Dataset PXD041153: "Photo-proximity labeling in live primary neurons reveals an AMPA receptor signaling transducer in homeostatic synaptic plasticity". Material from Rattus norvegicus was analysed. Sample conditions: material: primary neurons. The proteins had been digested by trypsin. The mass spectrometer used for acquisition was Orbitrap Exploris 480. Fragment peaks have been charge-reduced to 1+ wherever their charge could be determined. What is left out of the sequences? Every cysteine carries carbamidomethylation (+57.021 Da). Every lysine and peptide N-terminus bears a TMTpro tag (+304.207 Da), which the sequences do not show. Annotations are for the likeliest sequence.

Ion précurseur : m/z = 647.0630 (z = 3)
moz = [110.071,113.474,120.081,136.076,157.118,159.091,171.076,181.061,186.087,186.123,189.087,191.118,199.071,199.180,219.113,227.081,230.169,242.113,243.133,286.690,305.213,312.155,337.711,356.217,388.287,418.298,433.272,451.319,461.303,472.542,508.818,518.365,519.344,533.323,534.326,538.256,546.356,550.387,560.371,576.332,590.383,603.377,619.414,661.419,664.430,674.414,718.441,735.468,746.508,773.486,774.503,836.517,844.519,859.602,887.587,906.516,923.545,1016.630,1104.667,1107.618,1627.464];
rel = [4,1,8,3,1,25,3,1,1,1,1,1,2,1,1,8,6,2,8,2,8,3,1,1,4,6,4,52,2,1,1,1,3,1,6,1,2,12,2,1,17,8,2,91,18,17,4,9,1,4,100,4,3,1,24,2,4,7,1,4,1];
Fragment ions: 774.503 b5; 661.419 b4; 451.319 y1; 887.587 b6; 664.430 y3; 590.383 b3; 550.387 y2; 735.468 y4; 243.133 internal LE; 305.213 cleaved tag; 1016.630 b7; 418.298 b1; 923.545 y6; 718.441 y4-NH3; 836.517 y5; 171.076 internal ST-H2O; 519.344 b2; 906.516 y6-NH3; 189.087 internal ST; 746.508 a5; 186.087 internal AN; 356.217 internal LLE
Best candidate: LTAALLESTANVK
Est. probability: 99%
Chemical formula: C74[13C]14H153N17[15N]4O26; Theoretical neutral mass: 1938.1647 Da; Precursor mass error: +1.3 ppm; Cleavages seen: 12 of 12; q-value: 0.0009; Protein: Homer protein homolog 1 (Homer1, Q9Z214); Location: 209-221; Organism: Rattus norvegicus